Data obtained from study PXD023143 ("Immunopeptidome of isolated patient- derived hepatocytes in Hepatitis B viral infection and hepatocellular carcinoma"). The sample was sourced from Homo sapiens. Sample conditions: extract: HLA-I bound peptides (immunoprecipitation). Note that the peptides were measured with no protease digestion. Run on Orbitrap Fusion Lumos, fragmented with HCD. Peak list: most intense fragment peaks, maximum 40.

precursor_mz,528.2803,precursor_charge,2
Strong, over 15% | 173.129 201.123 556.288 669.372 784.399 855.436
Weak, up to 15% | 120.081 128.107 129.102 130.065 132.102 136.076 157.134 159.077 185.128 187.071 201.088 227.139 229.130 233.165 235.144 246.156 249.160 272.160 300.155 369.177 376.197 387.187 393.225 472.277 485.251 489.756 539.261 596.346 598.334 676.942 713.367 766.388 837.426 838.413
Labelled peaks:
y_2 +RA 246.156
y_3 +F 393.225
y_4 +Y 556.288
y_5 +L 669.372
y_6 +D 784.399
y_7 +A 855.436
b_2 +SL 201.123
b_3 +A 272.160
b_4 +D 387.187
y_2-17 229.130
y_3-17 376.197
y_4-17 539.261
y_6-18 766.388
y_7-18 837.426
y_7-17 838.413
b_4-18 369.177
a_2 173.129
int(LA-28) 157.134
int(AD-28) 159.077
int(LA) 185.128
int(AD) 187.071
int(LAD) 300.155
imm(F) 120.081
imm(Y) 136.076
Possible peptides:
  SLADLYFRA: 0.99
PTMs: none
Molecular formula: C49H74N12O14
Calculated mass: 1054.5447 Da
Intensity explained: 95%
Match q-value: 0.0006
Protein: Anaphase-promoting complex subunit 7 (ANAPC7, Q9UJX3)
Position in protein: 242-250
Species: Homo sapiens
Stretches of unproven order: S1-L2, R8-A9